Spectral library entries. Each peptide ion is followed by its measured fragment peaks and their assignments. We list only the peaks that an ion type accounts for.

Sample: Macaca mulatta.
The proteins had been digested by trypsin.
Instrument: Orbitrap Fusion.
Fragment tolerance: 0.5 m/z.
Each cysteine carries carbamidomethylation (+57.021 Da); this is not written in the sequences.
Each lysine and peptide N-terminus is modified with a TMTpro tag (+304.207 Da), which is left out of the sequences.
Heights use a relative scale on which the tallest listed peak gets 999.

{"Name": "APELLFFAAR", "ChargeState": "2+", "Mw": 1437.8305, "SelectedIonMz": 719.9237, "moz": [348.24,376.27,602.33,611.31,710.94,828.44,837.48,838.52,975.57,1063.56,1064.53,1122.62,1193.61,1264.69], "h": [66,270,188,40,63,132,150,35,89,999,261,41,46,83], "ann": ["a(1)","b(1)","b(3)","y(5)","prec-H2O++","b(5)","y(7)","y(7) isotope","b(6)","y(9)","y(9) isotope","b(7)","b(8)","b(9)"]}
Estimated probability: 0.99